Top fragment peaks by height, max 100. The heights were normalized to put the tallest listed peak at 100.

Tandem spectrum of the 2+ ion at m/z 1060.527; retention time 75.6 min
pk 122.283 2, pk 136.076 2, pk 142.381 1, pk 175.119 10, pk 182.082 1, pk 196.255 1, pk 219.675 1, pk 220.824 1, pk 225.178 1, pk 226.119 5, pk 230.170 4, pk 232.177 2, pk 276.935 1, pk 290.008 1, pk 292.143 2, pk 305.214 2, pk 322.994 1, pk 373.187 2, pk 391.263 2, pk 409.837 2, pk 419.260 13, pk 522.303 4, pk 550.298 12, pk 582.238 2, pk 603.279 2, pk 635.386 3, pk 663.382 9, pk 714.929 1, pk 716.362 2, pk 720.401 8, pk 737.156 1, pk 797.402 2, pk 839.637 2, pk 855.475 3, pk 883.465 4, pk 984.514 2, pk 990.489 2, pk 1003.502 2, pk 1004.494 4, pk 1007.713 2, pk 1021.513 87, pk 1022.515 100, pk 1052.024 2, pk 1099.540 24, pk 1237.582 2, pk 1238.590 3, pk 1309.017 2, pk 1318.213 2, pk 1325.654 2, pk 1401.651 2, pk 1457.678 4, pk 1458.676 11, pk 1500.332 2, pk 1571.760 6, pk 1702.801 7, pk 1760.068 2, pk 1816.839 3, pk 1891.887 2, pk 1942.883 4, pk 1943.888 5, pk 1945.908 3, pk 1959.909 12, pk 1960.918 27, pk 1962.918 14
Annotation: 175.119 -> y1, 1021.513 -> y8, 1237.582 -> y10, 1457.678 -> y12, 419.260 -> b1, 550.298 -> b2, 663.382 -> b3, 720.401 -> b4, 883.465 -> b5, 984.514 -> b6, 1099.540 -> b7, 1003.502 -> y8-H2O, 1004.494 -> y8-NH3, 391.263 -> a1, 522.303 -> a2, 635.386 -> a3, 855.475 -> a5, 226.119 -> internal PQ, 373.187 -> internal PQF, 603.279 -> internal PQFTE, 716.362 -> internal PQFTEL, 136.076 -> imm Y, 305.214 -> whole tag, 1022.515 -> y8 M+1
Plausible peptides:
1. [+304.2071]-NMLGYTDPQFTELMR, secure, 99%
Modifications: a TMTpro tag on the N-terminus
Formula: C87[13C]7H147N21[15N]2O28S2
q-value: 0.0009
Cleavage: one end was not made by the enzyme

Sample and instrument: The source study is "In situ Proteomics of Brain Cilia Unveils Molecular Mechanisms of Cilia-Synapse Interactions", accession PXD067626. Sample species: Mus musculus. Recorded for this sample: extract: streptavidin-enriched biotinylated proteins; fraction: fraction 7. Peptides were generated by digestion with trypsin. Fragmentation was carried out by HCD.